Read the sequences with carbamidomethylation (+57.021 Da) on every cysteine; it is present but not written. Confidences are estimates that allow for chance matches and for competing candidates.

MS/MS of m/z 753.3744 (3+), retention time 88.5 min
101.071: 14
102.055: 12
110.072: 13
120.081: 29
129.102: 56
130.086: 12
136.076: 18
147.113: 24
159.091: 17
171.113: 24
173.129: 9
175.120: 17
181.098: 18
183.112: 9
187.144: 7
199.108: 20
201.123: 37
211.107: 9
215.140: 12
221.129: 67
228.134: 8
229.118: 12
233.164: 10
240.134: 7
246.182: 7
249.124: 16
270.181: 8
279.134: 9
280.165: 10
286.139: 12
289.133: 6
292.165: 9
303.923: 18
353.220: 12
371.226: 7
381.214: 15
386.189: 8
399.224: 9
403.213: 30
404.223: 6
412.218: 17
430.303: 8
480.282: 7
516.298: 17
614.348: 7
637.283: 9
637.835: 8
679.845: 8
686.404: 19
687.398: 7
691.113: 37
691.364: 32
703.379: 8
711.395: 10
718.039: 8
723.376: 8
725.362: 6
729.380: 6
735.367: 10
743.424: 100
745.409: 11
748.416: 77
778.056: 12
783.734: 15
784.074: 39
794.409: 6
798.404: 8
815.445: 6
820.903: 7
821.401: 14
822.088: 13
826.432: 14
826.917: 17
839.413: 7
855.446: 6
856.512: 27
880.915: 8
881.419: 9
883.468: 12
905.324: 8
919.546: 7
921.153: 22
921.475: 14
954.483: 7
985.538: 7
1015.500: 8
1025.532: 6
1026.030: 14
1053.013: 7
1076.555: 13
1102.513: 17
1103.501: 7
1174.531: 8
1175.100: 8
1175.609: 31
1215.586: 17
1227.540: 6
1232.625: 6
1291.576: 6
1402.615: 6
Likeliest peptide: EVGLVCKN(+0.98)EDQEIGGIIPMR [0.80]; else EVGLVCKNEDQ(+0.98)EIGGIIPMR [0.15]
From protein: Mucin-2 (Muc2, Q80Z19) | Position in protein: 2935-2954 | Protein's organism: Mus musculus
Identified fragments under the best match: 101.07 immonium Q; 102.06 a(1); 175.12 y(1); 201.12 a(2); 211.11 b(2)-H2O; 228.13 int. IGG; 229.12 b(2); 270.18 int. VGL; 286.14 b(3); 289.13 y(2)-NH3; 381.21 b(4)-H2O; 386.19 y(3)-NH3; 399.22 b(4); 403.21 y(3); 480.28 b(5)-H2O; 516.30 y(4); 637.28 b(11)^2; 686.40 y(6); 743.42 y(7); 856.51 y(8); 880.92 y(15)^2; 881.42 y(15)^2 13C; 985.54 y(9); 1015.50 y(18)^2; 1402.62 b(12)

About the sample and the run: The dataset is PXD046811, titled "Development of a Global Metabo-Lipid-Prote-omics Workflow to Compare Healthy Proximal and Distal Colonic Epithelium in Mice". The sample was prepared from Mus musculus. MTBE/MeOH/NH4Cl extraction; protein pellet lysed in urea, reduced, alkylated, trypsin digested, C18 desalted; nanoLC Q Exactive HF-X, DDA, positive mode. Sample details: genotype: wild type; health: healthy. Digestion was done with trypsin. Data were collected with HCD fragmentation on Q Exactive HF-X.